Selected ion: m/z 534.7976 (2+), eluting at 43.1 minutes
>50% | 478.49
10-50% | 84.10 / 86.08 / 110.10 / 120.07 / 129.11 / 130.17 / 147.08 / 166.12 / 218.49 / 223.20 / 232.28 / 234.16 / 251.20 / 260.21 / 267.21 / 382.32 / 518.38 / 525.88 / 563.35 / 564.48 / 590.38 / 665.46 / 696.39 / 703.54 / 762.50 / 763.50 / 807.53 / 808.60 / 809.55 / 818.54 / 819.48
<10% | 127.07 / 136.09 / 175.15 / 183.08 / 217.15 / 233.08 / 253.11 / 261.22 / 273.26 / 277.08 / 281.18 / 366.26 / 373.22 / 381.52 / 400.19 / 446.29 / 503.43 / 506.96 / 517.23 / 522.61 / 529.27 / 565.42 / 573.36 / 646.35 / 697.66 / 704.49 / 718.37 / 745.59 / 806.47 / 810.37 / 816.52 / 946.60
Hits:
1) LHDIGC(+57.02)LLK (firm)
Formula: C47H81N13O13S | Calculated monoisotopic mass: 1067.5798 Da | Precursor error: +0.8 ppm | Species: Toxoplasma gondii | Precursor neutral mass: 1067.581 Da | Order taken from the database: none
Fragment annotation: 147.08 -> y1 | 260.21 -> y2 | 373.22 -> y3 | 267.21 -> y4++ | 590.38 -> y5 | 703.54 -> y6 | 818.54 -> y7 | 478.49 -> y8++ | 251.20 -> b2 | 366.26 -> b3 | 696.39 -> b6 | 129.11 -> y1-H2O | 130.17 -> y1-NH3 | 573.36 -> y5-NH3 | 518.38 -> b5-H2O | 223.20 -> a2 | 525.88 -> precursor-H2O++ | 110.10 -> imm H | 819.48 -> y7 13C

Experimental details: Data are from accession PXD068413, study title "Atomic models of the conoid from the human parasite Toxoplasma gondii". Taxonomy: Toxoplasma gondii. Protease: trypsin. MS instrument: Orbitrap Eclipse. Fragment m/z values are accurate only to about 0.5.